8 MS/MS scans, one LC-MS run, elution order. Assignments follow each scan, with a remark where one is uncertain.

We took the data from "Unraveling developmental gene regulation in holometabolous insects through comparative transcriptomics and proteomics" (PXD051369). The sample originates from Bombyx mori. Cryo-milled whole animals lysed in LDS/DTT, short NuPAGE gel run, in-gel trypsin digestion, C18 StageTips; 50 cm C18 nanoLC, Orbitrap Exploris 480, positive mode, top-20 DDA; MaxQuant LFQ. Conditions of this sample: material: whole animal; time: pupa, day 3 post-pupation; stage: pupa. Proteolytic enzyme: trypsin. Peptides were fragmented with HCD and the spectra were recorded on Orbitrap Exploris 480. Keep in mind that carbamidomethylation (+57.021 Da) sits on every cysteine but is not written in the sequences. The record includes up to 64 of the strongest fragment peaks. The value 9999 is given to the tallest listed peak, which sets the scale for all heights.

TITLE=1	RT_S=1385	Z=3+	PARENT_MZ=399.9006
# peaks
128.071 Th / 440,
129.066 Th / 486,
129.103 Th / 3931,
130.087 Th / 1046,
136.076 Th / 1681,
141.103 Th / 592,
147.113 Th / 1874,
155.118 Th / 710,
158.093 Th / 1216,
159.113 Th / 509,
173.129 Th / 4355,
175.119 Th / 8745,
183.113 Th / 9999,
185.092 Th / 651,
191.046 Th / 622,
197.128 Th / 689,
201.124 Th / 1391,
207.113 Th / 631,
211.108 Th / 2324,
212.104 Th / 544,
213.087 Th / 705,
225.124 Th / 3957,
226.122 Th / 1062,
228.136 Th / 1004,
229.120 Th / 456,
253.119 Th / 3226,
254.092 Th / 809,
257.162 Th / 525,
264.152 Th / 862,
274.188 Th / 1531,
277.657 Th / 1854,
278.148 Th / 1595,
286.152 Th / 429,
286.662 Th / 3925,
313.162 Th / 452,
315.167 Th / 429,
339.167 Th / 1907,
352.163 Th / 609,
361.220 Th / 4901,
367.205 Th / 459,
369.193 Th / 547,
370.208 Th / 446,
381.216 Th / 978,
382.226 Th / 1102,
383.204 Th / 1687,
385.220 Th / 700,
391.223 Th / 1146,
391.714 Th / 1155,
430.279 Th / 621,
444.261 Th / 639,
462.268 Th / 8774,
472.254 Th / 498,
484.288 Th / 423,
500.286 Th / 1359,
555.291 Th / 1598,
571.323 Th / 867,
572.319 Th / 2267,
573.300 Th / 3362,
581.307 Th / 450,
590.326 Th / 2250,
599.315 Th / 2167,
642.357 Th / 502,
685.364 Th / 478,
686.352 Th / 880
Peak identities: no ion series assigned
What it could be: unknown

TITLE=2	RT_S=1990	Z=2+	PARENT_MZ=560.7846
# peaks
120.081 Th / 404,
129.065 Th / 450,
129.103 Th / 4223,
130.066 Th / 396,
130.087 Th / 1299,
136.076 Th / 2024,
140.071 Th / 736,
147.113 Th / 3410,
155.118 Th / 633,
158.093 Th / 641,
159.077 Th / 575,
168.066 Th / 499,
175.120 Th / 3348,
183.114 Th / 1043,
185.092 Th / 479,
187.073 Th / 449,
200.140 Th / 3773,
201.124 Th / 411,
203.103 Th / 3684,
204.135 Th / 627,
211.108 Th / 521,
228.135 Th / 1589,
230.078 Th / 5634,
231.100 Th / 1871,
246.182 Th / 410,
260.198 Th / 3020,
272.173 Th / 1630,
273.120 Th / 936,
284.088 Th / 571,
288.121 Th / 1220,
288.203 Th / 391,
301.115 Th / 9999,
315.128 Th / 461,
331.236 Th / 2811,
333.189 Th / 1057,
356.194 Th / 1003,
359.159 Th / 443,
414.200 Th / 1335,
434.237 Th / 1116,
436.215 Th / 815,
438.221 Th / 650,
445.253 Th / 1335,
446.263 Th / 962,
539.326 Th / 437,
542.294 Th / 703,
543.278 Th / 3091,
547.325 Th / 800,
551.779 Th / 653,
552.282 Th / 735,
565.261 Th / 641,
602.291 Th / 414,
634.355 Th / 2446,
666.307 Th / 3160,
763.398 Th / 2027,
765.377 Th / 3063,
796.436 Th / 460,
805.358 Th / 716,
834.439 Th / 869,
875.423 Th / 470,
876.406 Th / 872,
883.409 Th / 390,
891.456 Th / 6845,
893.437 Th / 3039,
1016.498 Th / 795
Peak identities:
200.140 → a2
175.120 → y1
666.307 → y6
765.377 → y7
893.437 → y8
228.135 → b2
356.194 → b3
876.406 → y8-NH3
436.215 → y4
552.282 → precursor-H2O^2+ iso1
551.779 → precursor-H2O^2+
438.221 → y8-H2O^2+
158.093 → y1-NH3
565.261 → y5
211.108 → b2-NH3
875.423 → y8-H2O
What it could be:
* NLQVTESSSR, 98%
Precursor mass error: +2.3 ppm
Share of listed intensity explained: 25%
Backbone bonds with an ion: 6 of 9
Order taken from the database: N1-L2

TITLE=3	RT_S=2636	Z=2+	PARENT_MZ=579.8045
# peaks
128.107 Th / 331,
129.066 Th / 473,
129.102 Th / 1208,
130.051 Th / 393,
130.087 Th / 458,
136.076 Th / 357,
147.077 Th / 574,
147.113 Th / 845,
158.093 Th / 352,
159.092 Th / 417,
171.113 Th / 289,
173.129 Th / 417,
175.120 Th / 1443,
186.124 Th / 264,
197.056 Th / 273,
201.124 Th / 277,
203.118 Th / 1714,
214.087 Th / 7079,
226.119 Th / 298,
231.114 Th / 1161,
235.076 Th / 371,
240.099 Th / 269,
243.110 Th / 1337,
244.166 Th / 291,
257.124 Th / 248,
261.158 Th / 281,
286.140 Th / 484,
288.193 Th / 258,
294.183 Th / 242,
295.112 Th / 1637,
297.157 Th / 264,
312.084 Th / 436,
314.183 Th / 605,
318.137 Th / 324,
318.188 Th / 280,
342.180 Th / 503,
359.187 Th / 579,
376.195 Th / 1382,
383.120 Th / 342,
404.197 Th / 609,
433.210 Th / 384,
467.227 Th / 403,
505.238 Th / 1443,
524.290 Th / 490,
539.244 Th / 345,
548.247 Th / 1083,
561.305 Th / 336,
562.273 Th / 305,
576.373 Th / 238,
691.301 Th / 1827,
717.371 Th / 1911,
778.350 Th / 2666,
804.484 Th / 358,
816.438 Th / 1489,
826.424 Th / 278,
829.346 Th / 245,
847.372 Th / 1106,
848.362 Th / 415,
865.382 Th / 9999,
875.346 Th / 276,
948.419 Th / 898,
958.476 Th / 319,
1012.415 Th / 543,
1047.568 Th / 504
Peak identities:
717.371 → y5
816.438 → y6
175.120 → y1
243.110 → b3
314.183 → a4
359.187 → y5^2+
342.180 → b4
129.066 → b2
467.227 → y3
136.076 → immonium Y
158.093 → y1-NH3
What it could be:
* AGNVVHLYER at M+1, 40%
* VTGAGDFHINK, 5%

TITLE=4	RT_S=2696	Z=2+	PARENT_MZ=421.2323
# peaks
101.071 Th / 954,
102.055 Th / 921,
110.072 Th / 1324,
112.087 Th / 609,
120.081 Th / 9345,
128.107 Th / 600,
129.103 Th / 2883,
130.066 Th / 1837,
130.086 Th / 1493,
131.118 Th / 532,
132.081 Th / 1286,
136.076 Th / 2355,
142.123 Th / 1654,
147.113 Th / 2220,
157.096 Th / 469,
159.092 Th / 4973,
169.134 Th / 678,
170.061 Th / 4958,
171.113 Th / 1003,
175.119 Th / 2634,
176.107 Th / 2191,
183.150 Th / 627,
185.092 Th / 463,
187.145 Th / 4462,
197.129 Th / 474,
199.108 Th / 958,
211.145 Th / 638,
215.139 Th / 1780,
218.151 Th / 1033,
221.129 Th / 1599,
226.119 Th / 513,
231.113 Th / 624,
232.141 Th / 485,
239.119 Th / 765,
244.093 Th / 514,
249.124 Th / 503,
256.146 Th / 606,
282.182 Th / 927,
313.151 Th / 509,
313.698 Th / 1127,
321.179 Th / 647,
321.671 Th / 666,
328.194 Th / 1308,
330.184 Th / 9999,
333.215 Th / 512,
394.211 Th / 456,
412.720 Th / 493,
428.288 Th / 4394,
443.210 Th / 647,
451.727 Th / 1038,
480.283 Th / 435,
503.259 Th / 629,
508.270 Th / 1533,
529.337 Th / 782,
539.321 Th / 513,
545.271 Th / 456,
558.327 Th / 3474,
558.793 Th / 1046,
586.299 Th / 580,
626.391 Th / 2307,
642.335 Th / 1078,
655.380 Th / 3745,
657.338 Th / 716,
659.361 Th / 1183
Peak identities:
159.092 → immonium W
655.380 → y6
558.327 → y5
129.103 → y1-H2O
147.113 → y1
130.086 → y1-NH3
328.194 → y6^2+
101.071 → immonium Q
256.146 → a2
333.215 → y3
412.720 → precursor-NH3^2+
What it could be:
* WPPQSVK, 65%

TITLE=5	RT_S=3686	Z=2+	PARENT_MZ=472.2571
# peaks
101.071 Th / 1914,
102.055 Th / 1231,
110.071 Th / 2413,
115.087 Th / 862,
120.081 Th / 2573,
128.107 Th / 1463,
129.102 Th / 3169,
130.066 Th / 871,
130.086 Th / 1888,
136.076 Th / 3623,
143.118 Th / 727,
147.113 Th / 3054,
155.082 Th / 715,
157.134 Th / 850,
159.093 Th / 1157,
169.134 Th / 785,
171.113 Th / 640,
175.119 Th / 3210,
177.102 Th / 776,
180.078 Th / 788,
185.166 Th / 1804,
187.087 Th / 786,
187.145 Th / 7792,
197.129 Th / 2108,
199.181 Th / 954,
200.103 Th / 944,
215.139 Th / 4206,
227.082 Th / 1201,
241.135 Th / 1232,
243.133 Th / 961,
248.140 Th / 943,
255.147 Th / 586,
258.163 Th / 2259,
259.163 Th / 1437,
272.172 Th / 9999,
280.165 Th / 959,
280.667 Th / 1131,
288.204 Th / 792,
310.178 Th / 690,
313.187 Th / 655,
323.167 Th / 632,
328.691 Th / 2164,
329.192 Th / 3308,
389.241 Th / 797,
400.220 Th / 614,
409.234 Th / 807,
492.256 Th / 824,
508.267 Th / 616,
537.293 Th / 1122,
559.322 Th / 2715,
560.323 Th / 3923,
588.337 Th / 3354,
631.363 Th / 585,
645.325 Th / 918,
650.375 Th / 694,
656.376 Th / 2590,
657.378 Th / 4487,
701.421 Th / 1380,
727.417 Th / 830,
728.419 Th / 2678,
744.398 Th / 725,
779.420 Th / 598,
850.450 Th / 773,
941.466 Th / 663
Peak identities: no ion series assigned
What it could be: unknown

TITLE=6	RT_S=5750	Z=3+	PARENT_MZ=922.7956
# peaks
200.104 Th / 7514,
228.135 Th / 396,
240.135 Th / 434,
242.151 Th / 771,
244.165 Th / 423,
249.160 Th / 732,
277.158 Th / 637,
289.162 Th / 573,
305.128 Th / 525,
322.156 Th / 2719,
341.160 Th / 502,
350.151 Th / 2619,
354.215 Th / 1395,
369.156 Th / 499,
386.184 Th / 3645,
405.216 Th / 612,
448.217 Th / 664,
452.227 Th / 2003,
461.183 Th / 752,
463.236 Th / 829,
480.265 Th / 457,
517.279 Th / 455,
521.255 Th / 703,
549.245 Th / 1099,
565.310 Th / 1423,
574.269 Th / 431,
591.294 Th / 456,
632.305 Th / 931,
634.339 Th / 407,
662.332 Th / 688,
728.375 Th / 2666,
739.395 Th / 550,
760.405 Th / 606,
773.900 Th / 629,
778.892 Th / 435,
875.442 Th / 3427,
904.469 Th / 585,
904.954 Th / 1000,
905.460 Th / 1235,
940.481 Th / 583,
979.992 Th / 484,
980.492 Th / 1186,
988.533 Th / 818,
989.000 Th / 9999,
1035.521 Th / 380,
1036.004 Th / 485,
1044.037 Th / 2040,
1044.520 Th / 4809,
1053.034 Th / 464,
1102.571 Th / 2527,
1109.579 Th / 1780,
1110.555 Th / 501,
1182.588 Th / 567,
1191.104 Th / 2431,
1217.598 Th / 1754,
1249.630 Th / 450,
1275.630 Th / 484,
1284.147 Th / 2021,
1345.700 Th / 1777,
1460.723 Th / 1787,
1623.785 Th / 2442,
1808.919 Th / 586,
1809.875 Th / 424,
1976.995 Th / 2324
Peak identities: no ion series assigned
What it could be: unidentified

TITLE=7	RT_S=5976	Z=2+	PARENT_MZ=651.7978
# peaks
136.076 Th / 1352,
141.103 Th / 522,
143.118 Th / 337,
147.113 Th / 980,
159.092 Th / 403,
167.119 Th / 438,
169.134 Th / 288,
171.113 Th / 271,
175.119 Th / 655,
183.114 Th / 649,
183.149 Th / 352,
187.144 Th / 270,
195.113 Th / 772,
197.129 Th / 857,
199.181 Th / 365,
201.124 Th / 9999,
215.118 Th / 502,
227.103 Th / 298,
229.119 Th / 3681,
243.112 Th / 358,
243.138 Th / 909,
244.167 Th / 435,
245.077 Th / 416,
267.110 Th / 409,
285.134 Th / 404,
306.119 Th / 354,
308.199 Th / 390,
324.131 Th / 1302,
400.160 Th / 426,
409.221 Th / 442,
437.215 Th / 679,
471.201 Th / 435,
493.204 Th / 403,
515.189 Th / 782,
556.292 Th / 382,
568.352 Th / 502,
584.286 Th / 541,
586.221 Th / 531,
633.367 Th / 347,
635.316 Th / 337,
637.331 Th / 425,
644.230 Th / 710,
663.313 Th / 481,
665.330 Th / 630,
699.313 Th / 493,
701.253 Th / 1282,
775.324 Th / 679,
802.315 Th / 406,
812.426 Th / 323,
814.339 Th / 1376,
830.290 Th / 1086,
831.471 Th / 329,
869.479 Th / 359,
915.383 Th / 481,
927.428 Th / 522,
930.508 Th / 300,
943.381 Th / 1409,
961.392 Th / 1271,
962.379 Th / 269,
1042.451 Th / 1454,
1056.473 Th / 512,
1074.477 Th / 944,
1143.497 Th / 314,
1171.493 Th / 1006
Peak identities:
201.124 → a2
229.119 → b2
1042.451 → b9
943.381 → y8-H2O
324.131 → internal GEH
961.392 → y8
1171.493 → b10
1074.477 → y9
515.189 → internal HFDD
437.215 → internal LGEH
775.324 → y6
665.330 → b6
927.428 → b8
1056.473 → y9-H2O
471.201 → internal GEHF
400.160 → internal HFD
637.331 → a6
245.077 → internal DE
267.110 → internal EH
285.134 → internal HF
306.119 → internal GEH-H2O
143.118 → internal LG-CO
1143.497 → a10
171.113 → internal LG
What it could be:
* DLLGEHFDDEL, 95%
Precursor mass error: +2.7 ppm
Share of listed intensity explained: 56%
Backbone bonds with an ion: 7 of 10
Order taken from the database: D1-L2, G4-E5, F7-D8

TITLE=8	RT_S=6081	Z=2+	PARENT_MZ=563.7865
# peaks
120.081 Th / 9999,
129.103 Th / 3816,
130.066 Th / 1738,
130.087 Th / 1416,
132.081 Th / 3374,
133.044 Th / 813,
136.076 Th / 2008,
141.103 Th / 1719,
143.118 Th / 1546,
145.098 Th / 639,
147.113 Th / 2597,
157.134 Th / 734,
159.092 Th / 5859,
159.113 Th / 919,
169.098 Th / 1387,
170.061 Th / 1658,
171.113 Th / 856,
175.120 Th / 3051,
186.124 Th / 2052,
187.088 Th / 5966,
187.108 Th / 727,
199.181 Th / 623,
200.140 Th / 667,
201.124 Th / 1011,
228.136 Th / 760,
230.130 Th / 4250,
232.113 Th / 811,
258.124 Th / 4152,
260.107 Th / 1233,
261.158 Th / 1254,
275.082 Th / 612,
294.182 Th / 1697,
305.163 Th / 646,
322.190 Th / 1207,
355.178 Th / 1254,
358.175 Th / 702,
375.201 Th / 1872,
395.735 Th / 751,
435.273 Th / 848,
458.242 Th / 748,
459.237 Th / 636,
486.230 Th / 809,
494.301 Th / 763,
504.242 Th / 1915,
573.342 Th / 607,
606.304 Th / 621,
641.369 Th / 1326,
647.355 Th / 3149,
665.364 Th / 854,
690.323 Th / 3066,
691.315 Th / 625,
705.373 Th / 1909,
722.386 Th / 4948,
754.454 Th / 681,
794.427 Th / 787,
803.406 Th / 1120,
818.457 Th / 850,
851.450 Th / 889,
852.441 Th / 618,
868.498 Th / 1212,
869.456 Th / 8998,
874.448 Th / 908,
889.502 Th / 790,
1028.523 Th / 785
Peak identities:
120.081 → immonium F
869.456 → y7
159.092 → immonium W
722.386 → y6
230.130 → a2
258.124 → b2
647.355 → y5-H2O
175.120 → y1
322.190 → y2
851.450 → y7-H2O
665.364 → y5
435.273 → y3
305.163 → y2-NH3
What it could be:
* AWFGTEIFR, 90%
Precursor mass error: -2.0 ppm
Share of listed intensity explained: 42%
Backbone bonds with an ion: 6 of 8
Order taken from the database: A1-W2, T5-E6
Apparently also in the isolation window: VCNIFTVFK/2 at m/z 564.30, with y1 147.113, b2 260.107, y2 294.182, y4 494.301, y5 641.369, y6 754.454, y7 868.498, y8 1028.523